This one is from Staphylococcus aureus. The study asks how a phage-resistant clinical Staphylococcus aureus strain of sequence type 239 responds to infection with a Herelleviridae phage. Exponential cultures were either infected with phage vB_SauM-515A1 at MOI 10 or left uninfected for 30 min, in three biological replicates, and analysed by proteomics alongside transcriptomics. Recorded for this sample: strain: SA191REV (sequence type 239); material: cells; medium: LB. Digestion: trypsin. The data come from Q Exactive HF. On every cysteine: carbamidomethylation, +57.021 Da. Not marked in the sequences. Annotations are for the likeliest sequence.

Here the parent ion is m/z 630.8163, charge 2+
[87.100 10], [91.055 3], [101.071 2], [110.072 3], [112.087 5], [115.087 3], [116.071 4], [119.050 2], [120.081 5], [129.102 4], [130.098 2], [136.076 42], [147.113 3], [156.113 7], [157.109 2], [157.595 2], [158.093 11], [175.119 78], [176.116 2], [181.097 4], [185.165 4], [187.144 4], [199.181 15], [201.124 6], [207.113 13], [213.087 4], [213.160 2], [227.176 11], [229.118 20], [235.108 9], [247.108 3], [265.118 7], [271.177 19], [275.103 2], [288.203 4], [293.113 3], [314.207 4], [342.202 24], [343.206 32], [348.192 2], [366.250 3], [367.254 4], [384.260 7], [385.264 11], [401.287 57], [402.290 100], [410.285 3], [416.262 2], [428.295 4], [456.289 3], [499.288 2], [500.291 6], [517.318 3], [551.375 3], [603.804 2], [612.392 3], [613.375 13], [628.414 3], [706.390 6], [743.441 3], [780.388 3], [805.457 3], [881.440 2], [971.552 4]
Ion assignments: 175.119 y1; 706.390 y6; 805.457 y7; 293.113 b2; 157.109 y1-18; 158.093 y1-17; 275.103 b2-18; 265.118 a2; 112.087 imm. R-17; 120.081 imm. F; 136.076 imm. Y
Putative peptide: EYYVGFVIDR, probability 0.90
Formula: C60H85N13O17
Calculated mass: 1259.6186 Da
Bond coverage: 4 of 9
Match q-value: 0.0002
From protein: Succinate--CoA ligase [ADP-forming] subunit beta (sucC, P66871)
Measured neutral mass: 1259.618 Da
Stretches of unproven order: E1-Y2, G5-D9